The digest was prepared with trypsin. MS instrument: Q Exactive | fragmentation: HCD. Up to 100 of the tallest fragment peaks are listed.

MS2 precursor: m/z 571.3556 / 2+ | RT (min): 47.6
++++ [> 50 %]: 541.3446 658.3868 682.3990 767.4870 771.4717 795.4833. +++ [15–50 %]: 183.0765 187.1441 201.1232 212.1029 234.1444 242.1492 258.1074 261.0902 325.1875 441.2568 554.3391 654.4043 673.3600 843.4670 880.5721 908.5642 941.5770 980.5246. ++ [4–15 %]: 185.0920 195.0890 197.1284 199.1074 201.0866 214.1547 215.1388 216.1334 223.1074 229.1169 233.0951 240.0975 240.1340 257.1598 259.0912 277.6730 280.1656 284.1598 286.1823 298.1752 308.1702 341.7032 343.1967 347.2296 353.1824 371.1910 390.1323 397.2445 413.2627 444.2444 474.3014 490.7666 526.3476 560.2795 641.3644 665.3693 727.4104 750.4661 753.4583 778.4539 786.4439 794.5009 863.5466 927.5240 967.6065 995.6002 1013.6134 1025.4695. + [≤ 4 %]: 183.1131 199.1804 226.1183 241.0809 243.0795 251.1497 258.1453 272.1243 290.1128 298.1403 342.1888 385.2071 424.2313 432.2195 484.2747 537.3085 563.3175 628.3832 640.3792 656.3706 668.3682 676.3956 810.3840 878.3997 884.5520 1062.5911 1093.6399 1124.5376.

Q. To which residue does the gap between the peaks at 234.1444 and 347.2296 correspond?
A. For a gap of 113.0852, the match is leucine or isoleucine (L/I), with residue mass 113.0841.

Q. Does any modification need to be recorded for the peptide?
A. None to report.

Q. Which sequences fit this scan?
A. RNAVLQLLSK, 0.99

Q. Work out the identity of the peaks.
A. 682.3990 b6 | 767.4870 a7 | 795.4833 b7 | 554.3391 b5 | 234.1444 y2 | 880.5721 a8 | 441.2568 b4 | 908.5642 b8 | 654.4043 a6 | 665.3693 b6-17 | 967.6065 a9 | 347.2296 y3 | 216.1334 y2-18 | 995.6002 b9 | 526.3476 a5 | 277.6730 b5^2 | 778.4539 b7-17 | 413.2627 a4 | 341.7032 b6^2 | 537.3085 b5-17 | 342.1888 b3 | 424.2313 b4-17
Probable second peptide in the scan: EAGIISPSLVR (2+), giving 201.0866 b2 | 258.1074 b3 | 371.1910 b4 | 474.3014 y4 | 484.2747 b5 | 658.3868 y6 | 771.4717 y7 | 884.5520 y8 | 941.5770 y9